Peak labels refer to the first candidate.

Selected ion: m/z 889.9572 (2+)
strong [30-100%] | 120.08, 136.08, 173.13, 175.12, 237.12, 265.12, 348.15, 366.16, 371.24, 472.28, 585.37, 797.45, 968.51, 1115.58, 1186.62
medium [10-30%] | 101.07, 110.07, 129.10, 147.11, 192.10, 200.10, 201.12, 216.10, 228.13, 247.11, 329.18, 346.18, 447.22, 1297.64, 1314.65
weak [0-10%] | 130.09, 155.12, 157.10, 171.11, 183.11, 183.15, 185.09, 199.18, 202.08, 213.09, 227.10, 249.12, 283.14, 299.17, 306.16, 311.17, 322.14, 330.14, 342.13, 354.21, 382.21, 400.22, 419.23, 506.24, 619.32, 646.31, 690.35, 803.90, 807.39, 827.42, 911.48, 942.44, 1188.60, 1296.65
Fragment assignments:
  348.15 b3-H2O
  797.45 y7
  968.51 y9
  237.12 a2
  265.12 b2
  1115.58 y10
  1186.62 y11
  585.37 y5
  366.16 b3
  136.08 Y immonium
  472.28 y4
  371.24 y3
  175.12 y1
  173.13 internal TV-CO
  120.08 F immonium
  201.12 internal TV
  447.22 b4-H2O
  228.13 internal VQ
  329.18 internal TVQ
  1297.64 y12-NH3
  101.07 Q immonium
  247.11 b2-H2O
  200.10 internal QA
  911.48 y8
  1296.65 y12-H2O
  311.17 internal TVQ-H2O
  354.21 y3-NH3
  183.11 internal TV-H2O
  213.09 internal PD
  185.09 internal PD-CO
  299.17 internal VQA
  400.22 internal TVQA
  646.31 b6-H2O
What it could be:
#1 TYTVQAFGNPDITPVR (99%)
Modifications: none
Elemental formula: C80H123N21O25
Theoretical neutral mass: 1777.8999 Da
Intensity explained: 80%
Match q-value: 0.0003
Precursor neutral mass: 1777.900 Da

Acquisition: Protease for the digest: trypsin. The measurements were made on Q Exactive. Where isotope peaks gave a fragment's charge, it was converted to its singly charged m/z.